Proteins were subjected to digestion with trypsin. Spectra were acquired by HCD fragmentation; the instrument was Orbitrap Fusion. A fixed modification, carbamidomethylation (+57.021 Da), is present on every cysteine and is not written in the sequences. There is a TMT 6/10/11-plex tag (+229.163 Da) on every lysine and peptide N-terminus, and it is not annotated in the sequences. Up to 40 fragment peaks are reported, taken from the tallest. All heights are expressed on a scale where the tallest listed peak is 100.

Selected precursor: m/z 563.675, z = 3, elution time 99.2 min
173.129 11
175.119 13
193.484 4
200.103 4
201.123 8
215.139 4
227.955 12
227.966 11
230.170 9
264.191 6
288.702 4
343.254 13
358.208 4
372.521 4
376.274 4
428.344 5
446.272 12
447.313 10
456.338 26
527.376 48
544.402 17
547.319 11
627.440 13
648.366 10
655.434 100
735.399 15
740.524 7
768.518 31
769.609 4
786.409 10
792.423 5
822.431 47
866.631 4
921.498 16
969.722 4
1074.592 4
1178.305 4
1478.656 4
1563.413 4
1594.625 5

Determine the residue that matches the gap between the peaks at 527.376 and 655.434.
Between the peaks lies a gap of 128.058, matching glutamine (Q), for which the residue mass is 128.059.

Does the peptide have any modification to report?
No modification to report.

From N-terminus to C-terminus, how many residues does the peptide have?
Its length is 14 residues.

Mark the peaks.
173.129	internal-SL-CO
175.119	y(1)
200.103	internal-AQ
201.123	internal-SL
230.170	whole tag
343.254	b(1)
358.208	y(3)-NH3
428.344	a(2)
446.272	y(4)
456.338	b(2)
527.376	b(3)
547.319	y(5)
627.440	a(4)
648.366	y(6)
655.434	b(4)
735.399	y(7)
740.524	a(5)
768.518	b(5)
822.431	y(8)
921.498	y(9)

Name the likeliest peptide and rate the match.
LIAQIVSSTTASLR, confident